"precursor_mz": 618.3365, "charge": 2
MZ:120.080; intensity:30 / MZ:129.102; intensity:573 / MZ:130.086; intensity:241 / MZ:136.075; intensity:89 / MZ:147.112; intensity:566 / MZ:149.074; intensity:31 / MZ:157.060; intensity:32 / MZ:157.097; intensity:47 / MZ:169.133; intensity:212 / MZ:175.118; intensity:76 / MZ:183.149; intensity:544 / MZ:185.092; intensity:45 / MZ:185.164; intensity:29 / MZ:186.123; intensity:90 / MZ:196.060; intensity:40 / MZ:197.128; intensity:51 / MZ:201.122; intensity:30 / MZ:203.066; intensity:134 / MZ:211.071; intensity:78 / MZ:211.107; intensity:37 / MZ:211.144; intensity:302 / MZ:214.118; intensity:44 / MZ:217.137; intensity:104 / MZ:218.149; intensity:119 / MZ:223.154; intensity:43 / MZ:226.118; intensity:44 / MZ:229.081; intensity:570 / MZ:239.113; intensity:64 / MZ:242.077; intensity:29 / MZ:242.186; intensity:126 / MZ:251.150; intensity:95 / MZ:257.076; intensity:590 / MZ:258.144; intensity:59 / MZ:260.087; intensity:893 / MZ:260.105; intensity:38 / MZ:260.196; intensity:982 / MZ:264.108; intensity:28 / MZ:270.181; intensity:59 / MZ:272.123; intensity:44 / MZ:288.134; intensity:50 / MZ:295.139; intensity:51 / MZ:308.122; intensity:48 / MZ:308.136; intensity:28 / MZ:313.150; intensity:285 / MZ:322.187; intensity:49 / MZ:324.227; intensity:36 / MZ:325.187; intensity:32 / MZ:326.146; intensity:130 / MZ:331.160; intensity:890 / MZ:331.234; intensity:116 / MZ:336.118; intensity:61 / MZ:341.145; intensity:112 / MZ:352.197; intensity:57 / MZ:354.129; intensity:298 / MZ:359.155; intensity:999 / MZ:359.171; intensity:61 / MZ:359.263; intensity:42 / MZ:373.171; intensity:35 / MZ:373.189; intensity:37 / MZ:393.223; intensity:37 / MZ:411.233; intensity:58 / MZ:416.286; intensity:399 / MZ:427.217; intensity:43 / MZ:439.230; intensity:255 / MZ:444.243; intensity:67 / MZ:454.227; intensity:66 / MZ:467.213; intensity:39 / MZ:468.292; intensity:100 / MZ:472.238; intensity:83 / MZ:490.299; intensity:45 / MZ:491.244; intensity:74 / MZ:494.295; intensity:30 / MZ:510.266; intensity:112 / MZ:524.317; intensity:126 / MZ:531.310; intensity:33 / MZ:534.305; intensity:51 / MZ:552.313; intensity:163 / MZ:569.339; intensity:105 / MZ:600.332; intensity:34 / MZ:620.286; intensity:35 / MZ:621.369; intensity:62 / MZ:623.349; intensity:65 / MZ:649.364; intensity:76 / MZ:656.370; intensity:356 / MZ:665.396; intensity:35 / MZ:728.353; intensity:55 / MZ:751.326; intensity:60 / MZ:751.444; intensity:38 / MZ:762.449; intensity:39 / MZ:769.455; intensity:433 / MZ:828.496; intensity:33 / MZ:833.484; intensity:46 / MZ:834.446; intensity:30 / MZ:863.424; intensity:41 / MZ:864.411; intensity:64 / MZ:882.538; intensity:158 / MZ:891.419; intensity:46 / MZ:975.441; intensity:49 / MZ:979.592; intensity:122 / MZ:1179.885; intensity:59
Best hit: [+26.0157]-DDPIISTHLAK (0.70); another sequence or form (0.30)
Interpreted peaks:
- 129.102: y1-H2O
- 130.086: y1-NH3
- 147.112: y1
- 201.122: y2-NH3
- 218.149: y2
- 229.081: a2
- 257.076: b2
- 308.136: int(STH-H2O)
- 322.187: int(HLA)
- 324.227: int(PII)
- 326.146: int(STH)
- 331.234: y3
- 336.118: b3-H2O
- 352.197: int(THL)
- 354.129: b3
- 439.230: int(ISTH)
- 467.213: b4
- 468.292: y4
- 490.299: y9^2
- 552.313: y5-NH3
- 569.339: y5
- 649.364: int(PIISTH)
- 656.370: y6
- 751.444: y7-H2O
- 769.455: y7
- 882.538: y8
- 979.592: y9

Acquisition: The sample derives from Homo sapiens. Conditions of this sample: strain: OCI-AML5; material: cells. Enzymatic digestion was performed using trypsin. The mass spectrometer used was Q Exactive HF, with HCD as the fragmentation method.